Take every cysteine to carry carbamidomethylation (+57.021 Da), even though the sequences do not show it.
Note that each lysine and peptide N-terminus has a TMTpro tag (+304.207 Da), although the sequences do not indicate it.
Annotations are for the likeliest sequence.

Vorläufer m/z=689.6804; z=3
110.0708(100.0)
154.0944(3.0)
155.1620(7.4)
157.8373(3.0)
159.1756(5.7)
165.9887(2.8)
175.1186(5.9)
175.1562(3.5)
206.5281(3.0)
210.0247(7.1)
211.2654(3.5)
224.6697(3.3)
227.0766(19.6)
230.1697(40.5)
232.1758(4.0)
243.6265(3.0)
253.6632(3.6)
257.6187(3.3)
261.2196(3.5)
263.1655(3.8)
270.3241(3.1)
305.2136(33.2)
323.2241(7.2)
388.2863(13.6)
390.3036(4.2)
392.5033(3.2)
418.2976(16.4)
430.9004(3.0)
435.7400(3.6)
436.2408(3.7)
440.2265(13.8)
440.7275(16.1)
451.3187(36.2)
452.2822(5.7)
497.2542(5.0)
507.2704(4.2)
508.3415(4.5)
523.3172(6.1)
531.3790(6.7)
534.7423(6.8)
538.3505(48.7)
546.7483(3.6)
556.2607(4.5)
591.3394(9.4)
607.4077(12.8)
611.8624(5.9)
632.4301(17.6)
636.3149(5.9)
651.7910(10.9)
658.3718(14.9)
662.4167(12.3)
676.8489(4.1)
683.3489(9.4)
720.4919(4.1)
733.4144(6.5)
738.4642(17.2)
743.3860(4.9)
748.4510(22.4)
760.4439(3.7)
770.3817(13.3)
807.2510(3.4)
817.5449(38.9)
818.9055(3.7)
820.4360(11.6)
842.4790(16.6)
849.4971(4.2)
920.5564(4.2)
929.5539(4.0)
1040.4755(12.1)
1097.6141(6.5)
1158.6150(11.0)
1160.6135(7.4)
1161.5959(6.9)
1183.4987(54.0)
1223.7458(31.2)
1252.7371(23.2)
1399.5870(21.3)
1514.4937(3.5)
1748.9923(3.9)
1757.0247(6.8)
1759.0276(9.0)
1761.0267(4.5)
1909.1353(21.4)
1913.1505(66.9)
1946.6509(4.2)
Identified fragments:
- y1, 451.3187
- y2, 538.3505
- y4, 738.4642
- b1, 452.2822
- b2, 523.3172
- b3, 683.3489
- b4, 770.3817
- Imm-H, 110.0708
- intact tag, 305.2136
Assignment: FACSHCDFSISK
Confidence in the match: very high
Mods: only the fixed ones | Molecular formula: C78[13C]14H141N19[15N]4O26S2 | Calculated mass: 2066.0211 Da | Precursor error: -0.8 ppm | Explained intensity: 26% | Bond coverage: 7 of 11 | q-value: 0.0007

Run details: The digesting enzyme was trypsin. Instrument = Orbitrap Exploris 480. Fragment peaks have been charge-reduced to 1+ wherever their charge could be determined.